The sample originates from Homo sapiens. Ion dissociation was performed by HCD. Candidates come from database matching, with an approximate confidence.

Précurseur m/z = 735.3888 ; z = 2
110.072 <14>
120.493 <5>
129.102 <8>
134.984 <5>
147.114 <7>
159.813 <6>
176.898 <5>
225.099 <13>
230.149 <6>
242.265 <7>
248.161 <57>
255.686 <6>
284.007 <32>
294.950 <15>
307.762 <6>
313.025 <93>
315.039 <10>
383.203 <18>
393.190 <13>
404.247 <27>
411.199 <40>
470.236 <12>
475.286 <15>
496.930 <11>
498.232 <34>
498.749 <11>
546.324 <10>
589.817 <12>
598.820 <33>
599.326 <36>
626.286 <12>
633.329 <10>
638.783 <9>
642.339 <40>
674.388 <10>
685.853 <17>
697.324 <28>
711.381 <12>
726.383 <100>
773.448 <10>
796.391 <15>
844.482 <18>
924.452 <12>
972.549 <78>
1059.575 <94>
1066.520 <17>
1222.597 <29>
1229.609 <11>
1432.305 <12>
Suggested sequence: VSSHSGAAVQAAGVTK
Confidence: very strong
Formula: C61H104N20O22; Theoretical neutral mass: 1468.7634 Da; Bonds covered: 13 of 15; From protein: Cytosolic arginine sensor for mTORC1 subunit 1 (CASTOR1, Q8WTX7); Stretches of unproven order: G6-A7, G13-V14
Labelled peaks:
147.11 → y1 +K
248.16 → y2 +T
404.25 → y4 +GV
475.29 → y5 +A
546.32 → y6 +A
674.39 → y7 +Q
773.45 → y8 +V
844.48 → y9 +A
972.55 → y11 +GA
1059.58 → y12 +S
598.82 → y13 2+ +H
642.34 → y14 2+ +S
685.85 → y15 2+ +S
411.20 → b4
498.23 → b5 +S
626.29 → b7 +GA
697.32 → b8 +A
796.39 → b9 +V
924.45 → b10 +Q
1066.52 → b12 +AA
1222.60 → b14 +GV
129.10 → y1-H2O
230.15 → y2-H2O
589.82 → y13-H2O 2+
633.33 → y14-H2O 2+
393.19 → b4-H2O
383.20 → a4
470.24 → a5
726.38 → parent-H2O 2+
225.10 → internal SH
110.07 → imm H
599.33 → y13 2+ isotope